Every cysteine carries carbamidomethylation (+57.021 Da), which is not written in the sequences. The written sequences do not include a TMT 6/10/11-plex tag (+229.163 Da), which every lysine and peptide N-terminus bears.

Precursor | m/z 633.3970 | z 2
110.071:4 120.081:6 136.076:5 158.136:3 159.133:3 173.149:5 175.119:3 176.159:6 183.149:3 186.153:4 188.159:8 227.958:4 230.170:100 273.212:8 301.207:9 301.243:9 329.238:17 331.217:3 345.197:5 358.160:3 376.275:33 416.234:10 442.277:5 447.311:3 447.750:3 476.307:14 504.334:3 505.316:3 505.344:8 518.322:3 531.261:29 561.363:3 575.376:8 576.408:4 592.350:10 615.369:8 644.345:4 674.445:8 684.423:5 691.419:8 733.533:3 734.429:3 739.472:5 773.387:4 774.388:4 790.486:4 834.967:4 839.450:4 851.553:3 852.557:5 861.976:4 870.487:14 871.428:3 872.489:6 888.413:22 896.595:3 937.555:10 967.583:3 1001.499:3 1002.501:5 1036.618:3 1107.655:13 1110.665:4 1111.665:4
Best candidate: VFVVSEK
Probability: 99%
Alternative assignments: none
Mods: only the fixed ones
Chemical formula: C54[13C]8H102N10[15N]2O15
Monoisotopic mass: 1264.7797 Da
Share of listed intensity explained: 44%
Backbone bonds with an ion: 6 of 6
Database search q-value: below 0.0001
Precursor neutral mass: 1264.779 Da
Residues the ladder does not order: none
Marked peaks:
110.071 4 n/a
120.081 6 immonium F
136.076 5 n/a
158.136 3 n/a
159.133 3 n/a
173.149 5 n/a
175.119 3 n/a
176.159 6 n/a
183.149 3 n/a
186.153 4 n/a
188.159 8 n/a
227.958 4 n/a
230.170 100 cleaved tag
273.212 8 n/a
301.207 9 n/a
301.243 9 a1
329.238 17 b1
331.217 3 n/a
345.197 5 n/a
358.160 3 n/a
376.275 33 y1
416.234 10 n/a
442.277 5 n/a
447.311 3 n/a
447.750 3 n/a
476.307 14 b2
504.334 3 n/a
505.316 3 y2
505.344 8 n/a
518.322 3 n/a
531.261 29 n/a
561.363 3 n/a
575.376 8 b3
576.408 4 n/a
592.350 10 y3
615.369 8 n/a
644.345 4 n/a
674.445 8 b4
684.423 5 n/a
691.419 8 y4
733.533 3 n/a
734.429 3 n/a
739.472 5 n/a
773.387 4 n/a
774.388 4 n/a
790.486 4 y5
834.967 4 n/a
839.450 4 n/a
851.553 3 n/a
852.557 5 n/a
861.976 4 n/a
870.487 14 n/a
871.428 3 n/a
872.489 6 n/a
888.413 22 n/a
896.595 3 n/a
937.555 10 y6
967.583 3 n/a
1001.499 3 n/a
1002.501 5 n/a
1036.618 3 n/a
1107.655 13 n/a
1110.665 4 n/a
1111.665 4 n/a

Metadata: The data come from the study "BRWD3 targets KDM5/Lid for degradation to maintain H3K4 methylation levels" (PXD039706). Species: Drosophila melanogaster. Conditions of this sample: material: embryos; time: 18-24 h after egg laying; extract: anti-HA immunoprecipitation; mixed conditions: BRWD3-HA IP and Oregon-R control IP, 3 replicates each. For digestion, trypsin was used. Fragmentation: HCD; instrument: Orbitrap Fusion.